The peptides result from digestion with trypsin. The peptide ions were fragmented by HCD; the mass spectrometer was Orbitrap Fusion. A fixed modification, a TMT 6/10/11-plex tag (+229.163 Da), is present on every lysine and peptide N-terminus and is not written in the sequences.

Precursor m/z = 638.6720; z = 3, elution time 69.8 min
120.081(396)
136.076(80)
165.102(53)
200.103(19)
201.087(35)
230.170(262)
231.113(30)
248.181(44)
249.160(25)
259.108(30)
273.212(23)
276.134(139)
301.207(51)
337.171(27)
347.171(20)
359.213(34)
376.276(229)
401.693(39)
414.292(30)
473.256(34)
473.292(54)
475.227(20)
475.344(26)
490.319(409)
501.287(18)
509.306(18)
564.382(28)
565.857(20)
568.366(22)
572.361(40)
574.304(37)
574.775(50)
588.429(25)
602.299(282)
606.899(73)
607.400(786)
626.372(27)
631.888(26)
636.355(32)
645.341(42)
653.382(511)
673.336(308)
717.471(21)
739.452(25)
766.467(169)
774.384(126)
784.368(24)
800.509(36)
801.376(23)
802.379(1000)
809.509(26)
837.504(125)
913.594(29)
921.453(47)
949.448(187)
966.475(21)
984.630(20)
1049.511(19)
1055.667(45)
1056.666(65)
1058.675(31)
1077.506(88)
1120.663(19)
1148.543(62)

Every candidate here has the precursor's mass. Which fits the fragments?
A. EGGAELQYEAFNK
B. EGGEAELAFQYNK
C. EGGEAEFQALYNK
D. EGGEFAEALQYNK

C

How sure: confident
What each peak is: 376.276 -> y1, 490.319 -> y2, 653.382 -> y3, 766.467 -> y4, 837.504 -> y5, 359.213 -> b1, 473.256 -> b3, 602.299 -> b4, 673.336 -> b5, 802.379 -> b6, 949.448 -> b7, 1077.506 -> b8, 1148.543 -> b9, 473.292 -> y2-NH3, 636.355 -> y3-NH3, 784.368 -> b6-H2O, 574.304 -> a4, 645.341 -> a5, 774.384 -> a6, 921.453 -> a7, 1049.511 -> a8, 200.103 -> internal QA, 201.087 -> internal EA, 276.134 -> internal FQ, 347.171 -> internal FQA, 120.081 -> imm(F), 136.076 -> imm(Y), 230.170 -> whole tag